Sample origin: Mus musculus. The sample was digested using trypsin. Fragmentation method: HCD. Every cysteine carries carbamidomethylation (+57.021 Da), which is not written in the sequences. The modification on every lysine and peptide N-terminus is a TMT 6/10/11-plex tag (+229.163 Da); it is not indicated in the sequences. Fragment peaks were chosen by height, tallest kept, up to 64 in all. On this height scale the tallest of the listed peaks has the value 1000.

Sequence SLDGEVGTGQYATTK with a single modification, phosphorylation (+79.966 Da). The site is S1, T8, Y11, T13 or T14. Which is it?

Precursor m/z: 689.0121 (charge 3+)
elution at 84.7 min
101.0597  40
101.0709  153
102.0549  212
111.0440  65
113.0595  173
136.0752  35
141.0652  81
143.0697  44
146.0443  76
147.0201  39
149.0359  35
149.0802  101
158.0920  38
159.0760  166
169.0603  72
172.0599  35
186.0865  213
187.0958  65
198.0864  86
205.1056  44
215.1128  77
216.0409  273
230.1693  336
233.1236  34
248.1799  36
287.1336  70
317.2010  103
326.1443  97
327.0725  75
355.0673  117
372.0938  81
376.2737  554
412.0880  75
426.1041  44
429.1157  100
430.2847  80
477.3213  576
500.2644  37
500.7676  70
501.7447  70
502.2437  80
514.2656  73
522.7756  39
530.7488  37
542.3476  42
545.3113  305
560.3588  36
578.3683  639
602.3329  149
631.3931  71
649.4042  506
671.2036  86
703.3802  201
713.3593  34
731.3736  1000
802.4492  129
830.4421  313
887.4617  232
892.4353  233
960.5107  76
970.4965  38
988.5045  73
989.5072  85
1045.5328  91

Putting the modification on Y11 matches y3 at 578.3683 and y4 at 649.4042; putting it on T13 does not. y5 at 892.4353, b8 at 988.5045 and b9 at 1045.5328 can be explained by Y11 but not by T8. Looking at y2 at 477.3213, y3 at 578.3683 and y4 at 649.4042, the match is with Y11, not with T14. The position is Y11, as in SLDGEVGTGQY(ph)ATTK.

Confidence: near certain
Assignments:
m/z 376.2737: y1
m/z 477.3213: y2
m/z 578.3683: y3
m/z 649.4042: y4
m/z 892.4353: y5
m/z 317.2010: b1
m/z 430.2847: b2
m/z 545.3113: b3
m/z 602.3329: b4
m/z 731.3736: b5
m/z 830.4421: b6
m/z 887.4617: b7
m/z 988.5045: b8
m/z 1045.5328: b9
m/z 560.3588: y3-H2O
m/z 631.3931: y4-H2O
m/z 501.7447: y6-H2O++
m/z 530.7488: y7-NH3++
m/z 713.3593: b5-H2O
m/z 970.4965: b8-H2O
m/z 703.3802: a5
m/z 802.4492: a6
m/z 960.5107: a8
m/z 141.0652: GT-H2O internal
m/z 158.0920: GQ-CO internal
m/z 159.0760: GT internal
m/z 186.0865: GQ internal
m/z 287.1336: TGQ internal
m/z 372.0938: QY(ph) internal
m/z 429.1157: GQY(ph) internal
m/z 101.0709: imm. Q
m/z 102.0549: imm. E
m/z 136.0752: imm. Y
m/z 216.0409: imm. Y(ph)
m/z 230.1693: whole tag
m/z 502.2437: y6-H2O++ isotope
m/z 989.5072: b8 isotope